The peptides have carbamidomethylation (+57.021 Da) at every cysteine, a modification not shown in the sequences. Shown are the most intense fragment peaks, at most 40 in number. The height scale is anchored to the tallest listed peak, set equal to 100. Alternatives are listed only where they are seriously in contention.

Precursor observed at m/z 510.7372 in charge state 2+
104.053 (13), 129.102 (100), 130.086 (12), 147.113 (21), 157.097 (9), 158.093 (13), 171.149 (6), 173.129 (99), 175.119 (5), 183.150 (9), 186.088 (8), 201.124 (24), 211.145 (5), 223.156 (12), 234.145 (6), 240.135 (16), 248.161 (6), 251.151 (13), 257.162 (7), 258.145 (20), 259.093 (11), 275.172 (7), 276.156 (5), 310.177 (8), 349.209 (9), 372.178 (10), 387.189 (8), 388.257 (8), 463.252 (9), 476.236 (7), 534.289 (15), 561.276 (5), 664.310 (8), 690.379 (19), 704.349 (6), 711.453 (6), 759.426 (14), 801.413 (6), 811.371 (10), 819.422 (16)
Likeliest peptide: NAMEVAEEK - 0.99
Monoisotopic mass: 1019.4594 Da
Error: +0.5 ppm
Share of listed intensity explained: 36%
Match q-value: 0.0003
From protein: Precorrin-6A reductase (cobK, D5R9Z2)
Residues: 99-107
Taxon: Fusobacterium nucleatum
Observed mass: 1019.460 Da
Peak annotations:
104.053,immonium M
129.102,y1-H2O
130.086,y1-NH3
147.113,y1
158.093,a2
186.088,b2
258.145,y2-H2O
276.156,y2
387.189,y3-H2O
476.236,y4
704.349,y6
Probably mixed in: SLEGVANTTK, 2+, precursor 510.27. Ions: b2 201.124, y2 248.161, y3 349.209, y4 463.252, y5 534.289, y7 690.379, y8 819.422

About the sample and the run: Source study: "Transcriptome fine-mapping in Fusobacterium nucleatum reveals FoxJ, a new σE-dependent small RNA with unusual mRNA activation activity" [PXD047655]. Organism: Fusobacterium nucleatum subsp. nucleatum ATCC 23726. The sample: strain: ATCC 23726; material: cells; genome: NZ_CP028109.1. The sample was digested using trypsin. Acquisition details: instrument Orbitrap Fusion, fragmentation HCD.